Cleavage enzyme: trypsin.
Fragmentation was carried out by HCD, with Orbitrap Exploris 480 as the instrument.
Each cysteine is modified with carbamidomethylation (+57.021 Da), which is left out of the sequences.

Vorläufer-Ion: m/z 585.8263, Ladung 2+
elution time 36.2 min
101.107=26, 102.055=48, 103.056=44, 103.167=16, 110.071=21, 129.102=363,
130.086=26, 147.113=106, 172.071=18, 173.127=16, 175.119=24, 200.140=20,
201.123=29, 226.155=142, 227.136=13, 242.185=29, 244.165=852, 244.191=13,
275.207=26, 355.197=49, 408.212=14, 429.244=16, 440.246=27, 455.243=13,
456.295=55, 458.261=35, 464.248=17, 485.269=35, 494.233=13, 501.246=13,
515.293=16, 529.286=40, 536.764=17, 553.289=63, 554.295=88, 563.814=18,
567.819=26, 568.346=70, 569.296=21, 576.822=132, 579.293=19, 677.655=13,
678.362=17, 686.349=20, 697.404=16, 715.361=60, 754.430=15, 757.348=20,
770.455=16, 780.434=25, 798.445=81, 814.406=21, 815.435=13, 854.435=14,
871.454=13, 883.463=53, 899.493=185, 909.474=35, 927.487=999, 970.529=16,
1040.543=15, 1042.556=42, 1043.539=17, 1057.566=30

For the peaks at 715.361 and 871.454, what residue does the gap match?
With a residue mass of 156.101, arginine (R) matches the gap of 156.093.

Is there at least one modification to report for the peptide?
None.

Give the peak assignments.
147.113 = y1 +K | 244.165 = y2 +P | 715.361 = y7 | 871.454 = y8 +R | 970.529 = y9 +V | 1057.566 = y10 +S | 529.286 = y10^2+ | 201.123 = b2 +IS | 456.295 = b4 +VR | 697.404 = b7 +PSG | 798.445 = b8 +T | 927.487 = b9 +E | 464.248 = b9^2+ | 129.102 = y1-H2O | 130.086 = y1-NH3 | 226.155 = y2-H2O | 227.136 = y2-NH3 | 355.197 = y3-H2O | 854.435 = y8-NH3 | 1040.543 = y10-NH3 | 780.434 = b8-H2O | 909.474 = b9-H2O | 455.243 = b9-H2O^2+ | 173.127 = a2 | 770.455 = a8 | 899.493 = a9 | 576.822 = precursor-H2O^2+ | 101.107 = Imm-K | 102.055 = Imm-E

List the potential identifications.
ISVRPSGTEPK
P(correct): 99%